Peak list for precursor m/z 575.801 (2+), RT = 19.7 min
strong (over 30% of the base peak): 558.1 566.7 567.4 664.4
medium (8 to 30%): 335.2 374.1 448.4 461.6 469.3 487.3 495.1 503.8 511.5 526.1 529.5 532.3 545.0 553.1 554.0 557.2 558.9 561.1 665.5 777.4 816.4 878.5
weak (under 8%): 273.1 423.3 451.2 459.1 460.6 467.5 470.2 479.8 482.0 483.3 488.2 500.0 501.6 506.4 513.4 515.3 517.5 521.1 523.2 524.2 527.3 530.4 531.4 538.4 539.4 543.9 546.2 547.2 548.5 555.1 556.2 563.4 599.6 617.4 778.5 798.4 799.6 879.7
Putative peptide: SGQTLSEITSK (prob. 99%)
Calculated monoisotopic mass: 1149.5877 Da | Bond coverage: 7 of 10 | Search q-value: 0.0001 | Measured neutral mass: 1149.587 Da
Fragment matches: 335.2 -> y3 | 448.4 -> y4 | 664.4 -> y6 | 777.4 -> y7 | 878.5 -> y8 | 503.8 -> y9 2+ | 532.3 -> y10 2+ | 273.1 -> b3 | 374.1 -> b4 | 487.3 -> b5 | 816.4 -> b8 | 469.3 -> b5-H2O | 557.2 -> b6-NH3 | 798.4 -> b8-H2O | 566.7 -> prec-H2O 2+ | 488.2 -> b5 13C | 665.5 -> y6 13C | 778.5 -> y7 13C | 799.6 -> b8-H2O 13C | 879.7 -> y8 13C

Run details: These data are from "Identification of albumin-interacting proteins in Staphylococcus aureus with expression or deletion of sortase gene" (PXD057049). Sample source (organism): Staphylococcus aureus. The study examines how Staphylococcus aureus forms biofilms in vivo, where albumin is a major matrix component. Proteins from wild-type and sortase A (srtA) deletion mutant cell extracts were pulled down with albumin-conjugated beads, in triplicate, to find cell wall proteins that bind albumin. The sample: genotype: wild type; treatment: albumin bait; extract: albumin pull-down. Digested with trypsin. MS instrument: LTQ Orbitrap Elite | fragmentation: CID. Expect fragment mass errors of up to 0.5 m/z.